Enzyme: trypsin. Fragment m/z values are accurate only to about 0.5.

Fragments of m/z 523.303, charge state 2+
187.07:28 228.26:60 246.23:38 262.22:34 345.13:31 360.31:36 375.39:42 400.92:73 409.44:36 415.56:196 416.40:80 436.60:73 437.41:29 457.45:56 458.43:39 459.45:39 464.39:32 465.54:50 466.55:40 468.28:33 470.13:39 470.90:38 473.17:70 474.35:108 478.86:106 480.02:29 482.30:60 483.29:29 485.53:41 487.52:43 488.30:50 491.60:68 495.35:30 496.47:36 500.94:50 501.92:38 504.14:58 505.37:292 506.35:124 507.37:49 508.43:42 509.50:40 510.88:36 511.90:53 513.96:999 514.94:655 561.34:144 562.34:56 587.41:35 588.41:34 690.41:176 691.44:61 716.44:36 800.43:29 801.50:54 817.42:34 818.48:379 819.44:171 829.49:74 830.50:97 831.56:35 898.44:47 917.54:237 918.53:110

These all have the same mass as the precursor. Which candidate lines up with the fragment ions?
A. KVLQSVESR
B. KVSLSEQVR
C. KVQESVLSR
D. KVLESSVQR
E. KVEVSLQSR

C (KVQESVLSR). How many b and y ions does each candidate match? 7 for A, 7 for B, 12 for C, 7 for D and 8 for E.

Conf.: secure
Interpreted peaks: 513.96 precursor-H2O^2 | 818.48 y7 | 917.54 y8 | 690.41 y6 | 819.44 y7 iso1 | 561.34 y5 | 918.53 y8 iso1 | 474.35 y4 | 691.44 y6 iso1 | 228.26 b2 | 562.34 y5 iso1 | 801.50 y7-NH3 | 375.39 y3 | 262.22 y2 | 468.28 b4-NH3 | 800.43 y7-H2O